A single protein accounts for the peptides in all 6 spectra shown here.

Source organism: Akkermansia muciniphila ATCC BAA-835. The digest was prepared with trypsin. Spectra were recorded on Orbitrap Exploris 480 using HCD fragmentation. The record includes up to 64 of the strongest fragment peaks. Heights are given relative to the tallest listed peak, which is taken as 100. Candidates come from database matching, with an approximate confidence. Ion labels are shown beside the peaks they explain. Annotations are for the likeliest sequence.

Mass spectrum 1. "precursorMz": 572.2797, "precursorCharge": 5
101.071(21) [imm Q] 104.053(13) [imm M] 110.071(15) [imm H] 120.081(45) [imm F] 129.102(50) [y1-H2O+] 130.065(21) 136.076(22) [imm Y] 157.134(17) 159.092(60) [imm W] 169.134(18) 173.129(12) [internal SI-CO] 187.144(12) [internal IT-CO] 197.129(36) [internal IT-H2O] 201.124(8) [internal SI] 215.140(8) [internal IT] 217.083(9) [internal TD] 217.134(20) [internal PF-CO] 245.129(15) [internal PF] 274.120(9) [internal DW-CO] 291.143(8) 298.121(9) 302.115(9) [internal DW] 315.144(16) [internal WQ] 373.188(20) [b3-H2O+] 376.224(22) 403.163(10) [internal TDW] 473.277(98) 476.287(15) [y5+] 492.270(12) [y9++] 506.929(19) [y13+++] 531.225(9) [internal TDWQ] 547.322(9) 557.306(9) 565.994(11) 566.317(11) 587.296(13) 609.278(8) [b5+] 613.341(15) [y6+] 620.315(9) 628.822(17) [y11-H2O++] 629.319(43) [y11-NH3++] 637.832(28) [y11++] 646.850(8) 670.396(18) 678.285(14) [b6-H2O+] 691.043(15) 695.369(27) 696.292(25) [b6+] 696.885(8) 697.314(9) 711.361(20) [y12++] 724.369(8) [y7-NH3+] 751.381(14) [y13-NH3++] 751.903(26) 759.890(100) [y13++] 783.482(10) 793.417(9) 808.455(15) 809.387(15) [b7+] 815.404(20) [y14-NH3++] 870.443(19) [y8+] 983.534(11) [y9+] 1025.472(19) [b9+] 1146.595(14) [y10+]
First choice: FKDSMSITDWQPFQYLEQHGSKGK
Confidence: 0.99

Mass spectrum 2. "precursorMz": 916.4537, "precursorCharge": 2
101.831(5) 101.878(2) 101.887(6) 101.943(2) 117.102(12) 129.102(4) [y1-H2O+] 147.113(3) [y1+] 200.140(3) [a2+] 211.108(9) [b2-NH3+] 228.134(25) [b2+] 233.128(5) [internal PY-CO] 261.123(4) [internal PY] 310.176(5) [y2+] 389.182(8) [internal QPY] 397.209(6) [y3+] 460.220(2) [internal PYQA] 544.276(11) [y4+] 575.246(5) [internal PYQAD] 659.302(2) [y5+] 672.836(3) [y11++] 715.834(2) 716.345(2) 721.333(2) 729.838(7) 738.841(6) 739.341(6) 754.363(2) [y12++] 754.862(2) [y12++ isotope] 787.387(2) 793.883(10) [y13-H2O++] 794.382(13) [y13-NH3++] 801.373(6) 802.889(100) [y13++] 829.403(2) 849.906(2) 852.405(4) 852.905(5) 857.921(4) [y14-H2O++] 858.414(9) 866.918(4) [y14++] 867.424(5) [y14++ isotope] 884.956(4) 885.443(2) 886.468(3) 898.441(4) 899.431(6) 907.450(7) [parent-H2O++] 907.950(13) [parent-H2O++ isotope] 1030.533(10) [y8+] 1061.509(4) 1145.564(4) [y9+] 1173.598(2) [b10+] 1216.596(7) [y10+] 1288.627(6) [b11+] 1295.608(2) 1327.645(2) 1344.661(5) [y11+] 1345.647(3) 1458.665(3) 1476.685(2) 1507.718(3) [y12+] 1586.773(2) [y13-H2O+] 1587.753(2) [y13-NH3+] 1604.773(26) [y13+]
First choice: VQPYQADSRKDFSYK
Confidence: 0.99

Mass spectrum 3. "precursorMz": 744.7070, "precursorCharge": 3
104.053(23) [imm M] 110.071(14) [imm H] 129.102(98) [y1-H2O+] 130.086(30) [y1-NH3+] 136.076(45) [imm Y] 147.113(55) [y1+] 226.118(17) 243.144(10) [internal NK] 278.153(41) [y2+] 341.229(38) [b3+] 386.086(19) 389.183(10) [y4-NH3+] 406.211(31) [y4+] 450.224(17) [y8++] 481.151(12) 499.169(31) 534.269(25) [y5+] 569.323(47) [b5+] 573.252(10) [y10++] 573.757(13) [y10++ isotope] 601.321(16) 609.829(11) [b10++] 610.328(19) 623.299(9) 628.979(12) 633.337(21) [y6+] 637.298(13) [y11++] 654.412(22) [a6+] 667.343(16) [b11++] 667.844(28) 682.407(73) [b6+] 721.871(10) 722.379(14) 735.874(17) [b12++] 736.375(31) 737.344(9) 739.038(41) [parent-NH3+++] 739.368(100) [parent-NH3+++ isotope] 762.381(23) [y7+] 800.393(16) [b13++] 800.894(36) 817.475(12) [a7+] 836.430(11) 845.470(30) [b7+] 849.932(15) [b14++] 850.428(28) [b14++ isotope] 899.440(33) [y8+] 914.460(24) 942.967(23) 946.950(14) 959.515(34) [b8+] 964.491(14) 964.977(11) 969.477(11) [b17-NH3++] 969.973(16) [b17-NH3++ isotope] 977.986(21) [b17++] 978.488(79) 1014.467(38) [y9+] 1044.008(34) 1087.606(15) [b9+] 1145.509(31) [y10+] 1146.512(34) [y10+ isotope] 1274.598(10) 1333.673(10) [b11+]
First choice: RAIPMIYNKMDHEVQGAMK
Confidence: 0.99

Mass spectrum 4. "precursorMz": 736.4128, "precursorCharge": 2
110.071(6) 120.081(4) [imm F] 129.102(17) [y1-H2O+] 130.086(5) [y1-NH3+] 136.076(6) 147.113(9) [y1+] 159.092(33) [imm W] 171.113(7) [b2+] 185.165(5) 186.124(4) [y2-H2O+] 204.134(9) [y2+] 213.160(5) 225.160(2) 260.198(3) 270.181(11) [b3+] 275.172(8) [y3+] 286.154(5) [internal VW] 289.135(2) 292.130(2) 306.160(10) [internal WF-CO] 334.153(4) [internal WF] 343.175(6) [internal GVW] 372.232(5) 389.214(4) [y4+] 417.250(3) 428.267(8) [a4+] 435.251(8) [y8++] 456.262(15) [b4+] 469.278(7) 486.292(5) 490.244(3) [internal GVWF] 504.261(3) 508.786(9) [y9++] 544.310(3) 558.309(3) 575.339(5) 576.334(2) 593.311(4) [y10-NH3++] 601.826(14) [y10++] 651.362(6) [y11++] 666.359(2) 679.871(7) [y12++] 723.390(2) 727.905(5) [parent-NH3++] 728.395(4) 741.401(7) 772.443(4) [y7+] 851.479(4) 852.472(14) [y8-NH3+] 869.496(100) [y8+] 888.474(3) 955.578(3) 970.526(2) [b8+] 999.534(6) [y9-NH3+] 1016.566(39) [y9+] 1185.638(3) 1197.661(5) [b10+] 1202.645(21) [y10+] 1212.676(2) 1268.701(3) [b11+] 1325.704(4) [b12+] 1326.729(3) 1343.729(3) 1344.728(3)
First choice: LGVWFPNRINAGK
Confidence: 0.99

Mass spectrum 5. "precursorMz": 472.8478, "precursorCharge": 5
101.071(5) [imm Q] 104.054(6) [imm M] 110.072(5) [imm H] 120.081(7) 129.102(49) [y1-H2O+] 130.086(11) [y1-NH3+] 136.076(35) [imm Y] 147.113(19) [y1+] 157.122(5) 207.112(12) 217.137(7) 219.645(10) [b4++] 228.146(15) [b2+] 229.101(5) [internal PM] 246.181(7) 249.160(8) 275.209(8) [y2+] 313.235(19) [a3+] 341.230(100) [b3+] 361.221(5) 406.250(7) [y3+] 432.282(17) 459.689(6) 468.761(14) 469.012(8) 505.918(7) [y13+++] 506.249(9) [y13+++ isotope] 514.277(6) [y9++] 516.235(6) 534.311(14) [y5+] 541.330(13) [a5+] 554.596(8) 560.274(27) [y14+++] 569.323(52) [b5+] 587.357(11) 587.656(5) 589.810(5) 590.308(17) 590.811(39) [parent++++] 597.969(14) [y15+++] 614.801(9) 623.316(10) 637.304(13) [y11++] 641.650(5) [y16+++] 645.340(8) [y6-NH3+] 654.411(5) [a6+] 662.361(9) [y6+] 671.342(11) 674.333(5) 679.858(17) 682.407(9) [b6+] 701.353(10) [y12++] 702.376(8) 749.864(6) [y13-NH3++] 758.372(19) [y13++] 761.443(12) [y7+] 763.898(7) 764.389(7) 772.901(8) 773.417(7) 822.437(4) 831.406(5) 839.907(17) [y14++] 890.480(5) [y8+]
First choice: RAIPMIYNKMDHEVQGAMKK
Confidence: 0.99

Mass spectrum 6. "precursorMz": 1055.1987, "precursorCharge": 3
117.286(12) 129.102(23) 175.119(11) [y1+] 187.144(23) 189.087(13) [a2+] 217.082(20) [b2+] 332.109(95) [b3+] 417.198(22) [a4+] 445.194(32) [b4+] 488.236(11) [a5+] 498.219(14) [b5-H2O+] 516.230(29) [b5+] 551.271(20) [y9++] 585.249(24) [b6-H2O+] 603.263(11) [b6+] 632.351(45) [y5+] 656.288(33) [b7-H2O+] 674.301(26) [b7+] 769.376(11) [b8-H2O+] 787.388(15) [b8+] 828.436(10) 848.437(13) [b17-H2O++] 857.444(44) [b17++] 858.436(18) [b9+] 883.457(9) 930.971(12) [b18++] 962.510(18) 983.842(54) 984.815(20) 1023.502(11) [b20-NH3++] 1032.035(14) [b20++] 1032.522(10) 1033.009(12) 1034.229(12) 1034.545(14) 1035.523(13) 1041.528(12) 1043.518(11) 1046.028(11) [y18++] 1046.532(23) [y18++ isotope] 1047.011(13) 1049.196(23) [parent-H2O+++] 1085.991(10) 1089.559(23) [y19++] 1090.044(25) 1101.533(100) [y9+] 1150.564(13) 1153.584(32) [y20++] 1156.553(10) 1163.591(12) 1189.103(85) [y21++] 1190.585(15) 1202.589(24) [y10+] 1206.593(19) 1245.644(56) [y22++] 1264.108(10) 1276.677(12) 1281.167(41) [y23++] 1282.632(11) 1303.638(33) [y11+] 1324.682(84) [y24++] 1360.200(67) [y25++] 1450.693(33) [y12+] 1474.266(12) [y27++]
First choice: SEDLASAIAQSAARDKVFTTPQEDWAISR
Confidence: 0.99

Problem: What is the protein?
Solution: Peptidase M16 domain protein (Amuc_0576, B2UPD6).

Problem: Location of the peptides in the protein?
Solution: SEDLASAIAQSAARDKVFTTPQEDWAISR (384-412), VQPYQADSRKDFSYK (465-479), RAIPMIYNKMDHEVQGAMK (618-636), RAIPMIYNKMDHEVQGAMKK (618-637), FKDSMSITDWQPFQYLEQHGSKGK (1079-1102), LGVWFPNRINAGK (1389-1401).

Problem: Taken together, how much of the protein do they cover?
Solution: In residues: 101 of 1442, or 7%.